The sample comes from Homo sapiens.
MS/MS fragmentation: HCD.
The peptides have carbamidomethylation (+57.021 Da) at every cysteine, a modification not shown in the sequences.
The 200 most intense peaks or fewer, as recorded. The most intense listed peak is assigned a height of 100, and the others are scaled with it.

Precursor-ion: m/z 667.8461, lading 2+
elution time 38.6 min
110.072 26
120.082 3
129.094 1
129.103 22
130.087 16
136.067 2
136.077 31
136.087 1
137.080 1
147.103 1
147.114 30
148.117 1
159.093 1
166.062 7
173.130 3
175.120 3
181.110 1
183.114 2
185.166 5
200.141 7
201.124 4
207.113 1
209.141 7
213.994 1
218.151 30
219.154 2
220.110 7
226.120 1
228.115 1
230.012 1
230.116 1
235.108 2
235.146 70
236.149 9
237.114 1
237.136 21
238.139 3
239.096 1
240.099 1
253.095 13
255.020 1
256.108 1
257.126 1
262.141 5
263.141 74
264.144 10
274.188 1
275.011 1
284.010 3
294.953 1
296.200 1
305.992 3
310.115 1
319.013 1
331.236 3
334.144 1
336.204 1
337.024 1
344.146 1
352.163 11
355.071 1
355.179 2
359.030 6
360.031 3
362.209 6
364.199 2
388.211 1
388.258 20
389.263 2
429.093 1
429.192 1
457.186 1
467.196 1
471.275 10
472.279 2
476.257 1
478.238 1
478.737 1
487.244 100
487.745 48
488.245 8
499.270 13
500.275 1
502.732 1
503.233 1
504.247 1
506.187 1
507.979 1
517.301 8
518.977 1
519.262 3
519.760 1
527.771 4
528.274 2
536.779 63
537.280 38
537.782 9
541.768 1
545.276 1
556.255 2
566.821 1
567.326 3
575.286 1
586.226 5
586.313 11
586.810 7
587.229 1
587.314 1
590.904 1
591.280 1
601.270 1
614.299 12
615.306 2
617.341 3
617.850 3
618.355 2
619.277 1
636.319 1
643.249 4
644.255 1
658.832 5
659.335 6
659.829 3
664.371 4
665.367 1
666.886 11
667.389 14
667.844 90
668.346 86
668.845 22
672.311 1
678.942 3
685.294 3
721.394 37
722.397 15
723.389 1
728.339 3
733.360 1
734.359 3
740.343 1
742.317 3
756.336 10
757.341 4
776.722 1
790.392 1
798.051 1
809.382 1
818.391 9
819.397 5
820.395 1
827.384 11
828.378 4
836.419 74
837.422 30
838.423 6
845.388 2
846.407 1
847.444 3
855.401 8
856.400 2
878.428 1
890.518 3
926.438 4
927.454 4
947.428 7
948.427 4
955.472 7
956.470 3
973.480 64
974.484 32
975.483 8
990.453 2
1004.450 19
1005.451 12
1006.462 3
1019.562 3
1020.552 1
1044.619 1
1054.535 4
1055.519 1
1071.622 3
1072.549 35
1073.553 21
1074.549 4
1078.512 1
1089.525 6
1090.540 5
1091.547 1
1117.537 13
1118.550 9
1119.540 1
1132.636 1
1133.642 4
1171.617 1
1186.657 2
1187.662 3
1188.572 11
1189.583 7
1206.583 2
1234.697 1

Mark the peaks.
ion	m/z
y1	147.114
y2	218.151
y3	331.236
y4	388.258
y5	517.301
y6	664.371
y7	721.394
y8	836.419
y9	973.480
y9++	487.244
y10	1072.549
y10++	536.779
y11	1171.617
y11++	586.313
b2	263.141
b3	362.209
b4	499.270
b5	614.299
b7	818.391
b8	947.428
b9	1004.450
b9++	502.732
b10	1117.537
b11	1188.572
y1-H2O	129.103
y1-NH3	130.087
y2-H2O	200.141
y2-NH3	201.124
y9-H2O	955.472
y9-H2O++	478.238
y10-H2O	1054.535
y10-NH3	1055.519
y10-H2O++	527.771
a2	235.146
a4	471.275
a7	790.392
precursor-NH3++	659.335
precursor++	667.844
VH-CO internal	209.141
VH internal	237.136
HD internal	253.095
HDG internal	310.115
GFE internal	334.144
VVH internal	336.204
VHD internal	352.163
HDGF internal	457.186
immonium H	110.072
immonium F	120.082
immonium Y	136.077
immonium Y 13C	137.080
y1 13C	148.117
y2 13C	219.154
a2 13C	236.149
VH internal 13C	238.139
b2 13C	264.144
y4 13C	389.263
a4 13C	472.279
y9-H2O++ 13C	478.737
y9++ 13C	487.745
y9++ 13C2	488.245
b4 13C	500.275
b9++ 13C	503.233
y10-H2O++ 13C	528.274
y10++ 13C	537.280
y10++ 13C2	537.782
y11++ 13C	586.810
y11++ 13C2	587.314
b5 13C	615.306
precursor++ 13C	668.346
precursor++ 13C2	668.845
y7 13C	722.397
b7 13C	819.397
b7 13C2	820.395
y8 13C	837.422
y8 13C2	838.423
b8 13C	948.427
y9-H2O 13C	956.470
y9 13C	974.484
y9 13C2	975.483
b9 13C	1005.451
b9 13C2	1006.462
y10 13C	1073.553
y10 13C2	1074.549
b10 13C	1118.550
b11 13C	1189.583

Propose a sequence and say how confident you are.
  YVVHDGFEGLAK | 0.99

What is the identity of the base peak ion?
The peak at m/z 487.244 belongs to y9++, i.e. the last 9 residues (HDGFEGLAK), charge 2+.

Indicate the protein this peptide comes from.
ATP-dependent 6-phosphofructokinase, liver type (PFKL, P17858), residues 433 to 444.

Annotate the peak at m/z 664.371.
The peak at m/z 664.371 is the ion y6, which here means the last 6 residues (FEGLAK), charge 1+.